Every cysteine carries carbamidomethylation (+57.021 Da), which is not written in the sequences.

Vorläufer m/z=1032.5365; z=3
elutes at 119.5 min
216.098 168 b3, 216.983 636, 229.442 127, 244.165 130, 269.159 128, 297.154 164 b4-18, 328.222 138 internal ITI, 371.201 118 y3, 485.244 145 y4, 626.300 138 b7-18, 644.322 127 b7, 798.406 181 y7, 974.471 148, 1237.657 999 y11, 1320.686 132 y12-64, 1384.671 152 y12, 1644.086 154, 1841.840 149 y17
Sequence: GASVTDITILIVAADDGVM[+15.9949]PQTIEAINHSK - 0.90
Theoretical neutral mass: 3094.5856 Da; Error: +0.7 ppm; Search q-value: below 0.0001; Protein: Translation initiation factor IF-2 (infB, Q8DVP9); Organism: Streptococcus mutans; Neutral mass: 3094.588 Da; Order not shown by the fragments: G1-S3, V4-I7, T8-A13, A14-V18, P20-I23, E24-I26, H28-K30

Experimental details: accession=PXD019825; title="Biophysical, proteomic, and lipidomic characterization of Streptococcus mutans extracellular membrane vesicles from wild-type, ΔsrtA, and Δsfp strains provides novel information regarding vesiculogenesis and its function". The analysed material came from Streptococcus mutans serotype C. Digestion of the proteins employed trypsin. Acquisition was done on Q Exactive HF.